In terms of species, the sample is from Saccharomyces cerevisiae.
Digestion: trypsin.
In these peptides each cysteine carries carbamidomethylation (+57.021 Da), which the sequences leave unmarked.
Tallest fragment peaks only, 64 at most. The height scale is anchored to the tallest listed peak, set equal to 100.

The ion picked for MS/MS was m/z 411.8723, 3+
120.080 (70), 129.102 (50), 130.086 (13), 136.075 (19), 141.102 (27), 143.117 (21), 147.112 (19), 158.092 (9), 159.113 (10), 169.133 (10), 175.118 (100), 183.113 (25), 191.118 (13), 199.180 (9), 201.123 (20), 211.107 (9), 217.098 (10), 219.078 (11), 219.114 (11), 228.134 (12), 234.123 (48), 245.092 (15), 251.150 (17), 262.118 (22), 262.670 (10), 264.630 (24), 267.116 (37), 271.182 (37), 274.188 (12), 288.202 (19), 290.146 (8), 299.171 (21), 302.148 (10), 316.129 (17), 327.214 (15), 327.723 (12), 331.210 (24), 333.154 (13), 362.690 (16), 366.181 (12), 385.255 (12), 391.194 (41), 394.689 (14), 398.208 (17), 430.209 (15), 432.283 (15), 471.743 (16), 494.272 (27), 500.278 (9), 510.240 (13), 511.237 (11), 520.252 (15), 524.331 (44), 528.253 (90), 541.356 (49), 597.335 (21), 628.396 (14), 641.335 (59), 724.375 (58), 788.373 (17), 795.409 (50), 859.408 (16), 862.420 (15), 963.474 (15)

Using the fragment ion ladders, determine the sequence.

The precursor at m/z 411.8723, charge 3+, has a neutral mass of 1232.595 Da.

From a start of water plus a proton (19.018), the y ions read from the C-terminal end:
y1 175.118: +156.100 = R
y2 290.146: +115.028 = D
y3 391.194: +101.048 = T
y4 528.253: +137.059 = H
y5 641.335: +113.082 = L/I
y6 788.373: +147.038 = M(+15.99)
y7 859.408: +71.035 = A
Intact peptide (MH+) less the final y ion: 374.19 = a gap, left open

Partial sequence: <374.19>AM[Oxidation]LHTDR. Leu and Ile weigh the same, so both are written L.

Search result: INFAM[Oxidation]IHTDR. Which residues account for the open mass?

INF accounts for the 374.19 gap (calc. 374.195).
Its calculated mass is 1232.597 Da, and the precursor gives 1232.595.

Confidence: confident, 99%
Peak labels: {"120.08": "imm(F)", "158.09": "y1-NH3", "175.12": "y1", "211.11": "b2-NH3", "228.13": "b2", "264.63": "y4 2+", "290.15": "y2", "333.15": "internal NFA", "362.69": "y6-CH4SO 2+", "391.19": "y3", "394.69": "y6 2+", "398.21": "y7-CH4SO 2+", "430.21": "y7 2+", "510.24": "y4-H2O", "528.25": "y4", "641.34": "y5", "724.38": "y6-CH4SO", "788.37": "y6", "795.41": "y7-CH4SO", "859.41": "y7"}